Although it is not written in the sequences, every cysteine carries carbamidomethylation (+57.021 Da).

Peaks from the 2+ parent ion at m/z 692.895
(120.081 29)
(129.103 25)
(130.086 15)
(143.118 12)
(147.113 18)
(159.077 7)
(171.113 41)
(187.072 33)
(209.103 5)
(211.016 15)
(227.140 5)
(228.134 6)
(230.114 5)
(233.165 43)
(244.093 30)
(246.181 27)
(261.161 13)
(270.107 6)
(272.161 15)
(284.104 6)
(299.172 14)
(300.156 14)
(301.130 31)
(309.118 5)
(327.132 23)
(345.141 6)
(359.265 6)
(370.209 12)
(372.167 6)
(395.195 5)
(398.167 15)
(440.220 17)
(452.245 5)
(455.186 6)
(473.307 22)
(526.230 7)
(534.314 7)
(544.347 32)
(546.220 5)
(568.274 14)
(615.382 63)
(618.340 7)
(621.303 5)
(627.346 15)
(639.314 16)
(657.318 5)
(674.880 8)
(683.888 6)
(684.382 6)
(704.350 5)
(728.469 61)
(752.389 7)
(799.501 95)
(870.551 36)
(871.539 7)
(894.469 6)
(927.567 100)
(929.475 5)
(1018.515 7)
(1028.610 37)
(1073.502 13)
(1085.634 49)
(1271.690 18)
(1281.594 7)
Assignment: LGEGTGAALAANIVK
Estimated probability: 99%
Alternative assignments: none close
PTMs: none | Theoretical neutral mass: 1383.7722 Da | Bonds covered: 14 of 14 | Species: Brucella abortus | Order not shown by the fragments: none
Fragment assignments:
(120.081 29) "none"
(129.103 25) "y1-H2O+"
(130.086 15) "y1-NH3+"
(143.118 12) "a2+"
(147.113 18) "y1+"
(159.077 7) "internal-GT"
(171.113 41) "b2+"
(187.072 33) "internal-GE"
(209.103 5) "none"
(211.016 15) "none"
(227.140 5) "none"
(228.134 6) "internal-NI"
(230.114 5) "internal-TGA"
(233.165 43) "none"
(244.093 30) "internal-GEG"
(246.181 27) "y2+"
(261.161 13) "none"
(270.107 6) "none"
(272.161 15) "a3+"
(284.104 6) "none"
(299.172 14) "internal-ANI"
(300.156 14) "b3+"
(301.130 31) "none"
(309.118 5) "none"
(327.132 23) "none"
(345.141 6) "internal-GEGT"
(359.265 6) "y3+"
(370.209 12) "internal-LAAN"
(372.167 6) "none"
(395.195 5) "none"
(398.167 15) "none"
(440.220 17) "b5-H2O+"
(452.245 5) "none"
(455.186 6) "none"
(473.307 22) "y4+"
(526.230 7) "none"
(534.314 7) "y12-H2O++"
(544.347 32) "y5+"
(546.220 5) "none"
(568.274 14) "b7-H2O+"
(615.382 63) "y6+"
(618.340 7) "none"
(621.303 5) "none"
(627.346 15) "y14-H2O++"
(639.314 16) "b8-H2O+"
(657.318 5) "b8+"
(674.880 8) "none"
(683.888 6) "precursor-H2O++"
(684.382 6) "precursor-NH3++"
(704.350 5) "none"
(728.469 61) "y7+"
(752.389 7) "b9-H2O+"
(799.501 95) "y8+"
(870.551 36) "y9+"
(871.539 7) "none"
(894.469 6) "b11-H2O+"
(927.567 100) "y10+"
(929.475 5) "none"
(1018.515 7) "none"
(1028.610 37) "y11+"
(1073.502 13) "none"
(1085.634 49) "y12+"
(1271.690 18) "y14+"
(1281.594 7) "none"

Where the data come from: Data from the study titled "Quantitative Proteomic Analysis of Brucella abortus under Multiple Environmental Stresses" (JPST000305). Sample origin: Brucella abortus. Sample details: strain: 104-M; material: cells. The proteins had been digested by trypsin. Acquisition instrument: Q Exactive.